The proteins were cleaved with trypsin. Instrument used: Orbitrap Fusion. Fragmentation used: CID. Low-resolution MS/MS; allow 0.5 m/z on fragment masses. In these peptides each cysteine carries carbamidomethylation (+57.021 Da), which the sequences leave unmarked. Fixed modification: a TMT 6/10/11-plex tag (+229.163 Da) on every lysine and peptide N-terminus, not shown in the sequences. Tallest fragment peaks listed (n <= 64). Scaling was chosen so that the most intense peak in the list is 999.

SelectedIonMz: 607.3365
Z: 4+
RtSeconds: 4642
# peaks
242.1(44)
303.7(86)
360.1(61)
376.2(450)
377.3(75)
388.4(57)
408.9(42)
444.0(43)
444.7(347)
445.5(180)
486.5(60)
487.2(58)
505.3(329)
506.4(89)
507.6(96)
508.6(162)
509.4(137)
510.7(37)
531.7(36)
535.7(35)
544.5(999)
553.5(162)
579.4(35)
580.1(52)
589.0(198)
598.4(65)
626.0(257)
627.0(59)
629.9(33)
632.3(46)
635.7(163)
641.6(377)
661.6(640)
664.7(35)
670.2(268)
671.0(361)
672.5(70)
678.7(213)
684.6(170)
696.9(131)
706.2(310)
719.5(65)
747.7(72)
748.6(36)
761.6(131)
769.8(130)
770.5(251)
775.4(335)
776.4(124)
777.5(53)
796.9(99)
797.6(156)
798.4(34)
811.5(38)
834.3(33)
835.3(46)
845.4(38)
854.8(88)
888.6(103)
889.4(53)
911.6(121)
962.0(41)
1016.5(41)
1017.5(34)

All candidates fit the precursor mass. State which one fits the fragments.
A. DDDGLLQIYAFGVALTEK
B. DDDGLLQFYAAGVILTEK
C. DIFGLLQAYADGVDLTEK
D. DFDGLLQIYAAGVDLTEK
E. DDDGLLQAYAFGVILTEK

C

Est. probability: 99%
Identified fragments:
mz,ion
376.2,y1
377.3,y1 iso1
444.7,b6^2
505.3,y2
506.4,y2 iso1
544.5,b8^2
553.5,y8^2
589.0,y9^2
626.0,b9^2
661.6,b10^2
670.2,y10^2
696.9,y11-H2O^2
706.2,y11^2
719.5,y4
769.8,y12^2
775.4,b5
776.4,b5 iso1
796.9,b13^2
854.8,b14^2
888.6,b6
889.4,b6 iso1
911.6,y15^2
1016.5,b7